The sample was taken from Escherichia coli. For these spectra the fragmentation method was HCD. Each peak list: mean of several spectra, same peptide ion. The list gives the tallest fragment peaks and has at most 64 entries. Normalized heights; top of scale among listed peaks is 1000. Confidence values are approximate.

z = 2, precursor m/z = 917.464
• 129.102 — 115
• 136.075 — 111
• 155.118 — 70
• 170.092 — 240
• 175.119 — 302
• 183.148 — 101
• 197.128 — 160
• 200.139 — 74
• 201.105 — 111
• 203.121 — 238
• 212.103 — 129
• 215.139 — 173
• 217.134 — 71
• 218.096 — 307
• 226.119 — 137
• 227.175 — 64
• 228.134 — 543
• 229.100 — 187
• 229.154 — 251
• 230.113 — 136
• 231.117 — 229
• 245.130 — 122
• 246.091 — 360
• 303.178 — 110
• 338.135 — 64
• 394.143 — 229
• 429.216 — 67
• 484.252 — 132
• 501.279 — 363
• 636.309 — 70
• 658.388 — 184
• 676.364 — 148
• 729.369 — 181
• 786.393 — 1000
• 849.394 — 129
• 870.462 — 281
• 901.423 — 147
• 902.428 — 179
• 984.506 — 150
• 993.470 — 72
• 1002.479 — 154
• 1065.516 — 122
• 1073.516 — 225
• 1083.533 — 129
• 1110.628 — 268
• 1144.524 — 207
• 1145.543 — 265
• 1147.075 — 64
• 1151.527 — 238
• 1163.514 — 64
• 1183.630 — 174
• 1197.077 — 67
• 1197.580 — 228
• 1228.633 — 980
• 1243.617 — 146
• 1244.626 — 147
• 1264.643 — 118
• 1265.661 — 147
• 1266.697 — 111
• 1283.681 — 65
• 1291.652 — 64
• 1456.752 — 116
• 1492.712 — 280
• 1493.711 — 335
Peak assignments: {"175.119": "y(1)", "203.121": "a(2)", "231.117": "b(2)", "303.178": "y(2)", "394.143": "internal MFD", "658.388": "y(5)", "870.462": "y(7)", "984.506": "y(8)", "1228.633": "y(10)", "1456.752": "y(12)"}
Proposed peptides:
- VMFDLPFNPDLLEQR (confidence 0.99)
Monoisotopic mass: 1832.9131 Da
Share of listed intensity explained: 23%
Bond coverage: 8 of 14
Species: Escherichia coli
Order not shown by the fragments: V1-M2, D4-L5, P6-F7, P9-D10, L11-E13